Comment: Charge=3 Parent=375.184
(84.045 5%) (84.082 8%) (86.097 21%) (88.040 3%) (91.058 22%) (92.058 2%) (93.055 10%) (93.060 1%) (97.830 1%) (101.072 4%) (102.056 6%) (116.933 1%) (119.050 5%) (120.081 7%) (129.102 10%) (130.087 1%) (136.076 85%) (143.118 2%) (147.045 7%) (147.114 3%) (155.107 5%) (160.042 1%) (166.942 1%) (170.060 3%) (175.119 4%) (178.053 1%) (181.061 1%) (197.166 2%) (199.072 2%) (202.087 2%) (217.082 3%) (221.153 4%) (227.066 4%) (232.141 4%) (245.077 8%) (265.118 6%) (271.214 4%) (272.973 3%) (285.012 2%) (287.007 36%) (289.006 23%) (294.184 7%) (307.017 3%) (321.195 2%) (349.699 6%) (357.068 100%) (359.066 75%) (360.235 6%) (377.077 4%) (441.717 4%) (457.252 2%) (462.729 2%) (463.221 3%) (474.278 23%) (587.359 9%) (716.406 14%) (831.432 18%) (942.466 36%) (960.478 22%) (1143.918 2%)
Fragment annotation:
- Imm-E-H2O, 84.045
- Imm-L/I, 86.097
- Imm-D, 88.040
- Imm-E, 102.056
- Imm-Y, 136.076
- y1, 175.119
- a2, 265.118
- y4²⁺, 294.184
- y5-H2O²⁺, 349.699
- y2, 360.235
- y3-NH3, 457.252
- y3, 474.278
- y4, 587.359
- y5, 716.406
- y6, 831.432
- y7-H2O, 942.466
- y7, 960.478
Sequence: YEDEINK[Carbamidomethyl]R
Estimated probability: 0.75
Observed mass: 1122.530 Da

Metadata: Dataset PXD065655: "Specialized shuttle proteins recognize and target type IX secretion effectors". The sample derives from Flavobacterium johnsoniae. Recorded for this sample: strain: CJ1827 (streptomycin-resistant derivative of ATCC 17061); material: cell lysate; medium: Casitone Yeast Extract (CYE); extract: anti-GFP co-immunoprecipitation after DSSO cross-linking. The protease used was trypsin. MS used: Q Exactive Plus. Processing: isotope clusters collapsed and converted to charge 1; other peaks left as measured.